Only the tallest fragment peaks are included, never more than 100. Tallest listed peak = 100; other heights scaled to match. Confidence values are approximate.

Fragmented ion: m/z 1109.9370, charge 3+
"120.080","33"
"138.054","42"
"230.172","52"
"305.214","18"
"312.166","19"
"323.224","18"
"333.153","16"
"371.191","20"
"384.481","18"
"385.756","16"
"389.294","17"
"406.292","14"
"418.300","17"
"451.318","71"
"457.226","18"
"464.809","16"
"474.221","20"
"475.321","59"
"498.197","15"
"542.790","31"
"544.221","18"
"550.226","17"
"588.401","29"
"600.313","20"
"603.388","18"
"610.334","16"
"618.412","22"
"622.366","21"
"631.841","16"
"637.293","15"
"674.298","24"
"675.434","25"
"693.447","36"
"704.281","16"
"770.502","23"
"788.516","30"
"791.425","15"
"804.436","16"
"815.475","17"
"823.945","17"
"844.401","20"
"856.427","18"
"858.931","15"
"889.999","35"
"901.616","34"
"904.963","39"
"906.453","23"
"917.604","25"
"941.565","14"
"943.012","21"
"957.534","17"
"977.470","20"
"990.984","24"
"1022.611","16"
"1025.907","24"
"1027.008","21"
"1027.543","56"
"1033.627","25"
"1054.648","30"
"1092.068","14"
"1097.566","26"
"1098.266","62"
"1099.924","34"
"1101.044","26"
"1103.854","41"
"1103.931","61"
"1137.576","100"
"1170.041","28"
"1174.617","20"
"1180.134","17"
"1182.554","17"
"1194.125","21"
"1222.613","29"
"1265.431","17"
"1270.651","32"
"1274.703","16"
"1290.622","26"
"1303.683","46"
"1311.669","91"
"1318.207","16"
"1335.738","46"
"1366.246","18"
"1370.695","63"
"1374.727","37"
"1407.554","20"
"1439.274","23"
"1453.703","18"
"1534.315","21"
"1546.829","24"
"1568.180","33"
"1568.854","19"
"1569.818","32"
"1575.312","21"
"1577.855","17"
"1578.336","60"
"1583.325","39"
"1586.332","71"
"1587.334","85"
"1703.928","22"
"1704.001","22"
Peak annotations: {"451.318": "y1 +K[TMTpro]", "693.447": "y3 +LE", "941.565": "y5 +TF", "1054.648": "y6 +L", "1027.543": "y15++", "1092.068": "y16++ +E", "1270.651": "y19++ +LDE", "1370.695": "y21++ +SI", "475.321": "b2 +[TMTpro]-GI", "588.401": "b3 +I", "675.434": "b4 +S", "788.516": "b5 +I", "901.616": "b6 +L", "1274.703": "b9 +DEE", "1703.928": "b12 +C[Carbamidomethyl]LR", "1137.576": "b18++", "1194.125": "b19++ +L", "1318.207": "b21++ +TF", "1374.727": "b22++ +L", "1439.274": "b23++ +E", "804.436": "y12-NH3++", "770.502": "b5-H2O", "1103.931": "precursor-H2O+++", "120.080": "immonium F", "305.214": "whole tag"}
Top hit: [TMTpro]-GIISILDEEC[Carbamidomethyl]LRPGEATDLTFLEK[TMTpro] (99%)
Modified residues: a TMTpro tag on the N-terminus, carbamidomethylation on C10 and a TMTpro tag on K24; Elemental formula: C135[13C]14H245N31[15N]4O47S; Calculated mass: 3326.7929 Da; Precursor error: -1.1 ppm; Share of listed intensity explained: 31%; Bonds covered: 13 of 23; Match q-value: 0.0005; Protein's organism: Homo sapiens; Observed mass: 3326.789 Da; Order not fixed by the main ion series: G1-I2, D7-E8, C10-R12, P13-D18, T20-F21

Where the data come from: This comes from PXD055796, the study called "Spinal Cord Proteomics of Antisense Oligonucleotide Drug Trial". Biological source: Homo sapiens. Conditions of this sample: run type: fraction series; material: spinal cord tissue; extract: high-pH reversed-phase peptide fraction; fraction: 87. The enzyme used for digestion was trypsin. Instrument: Orbitrap Astral (fragmentation by HCD).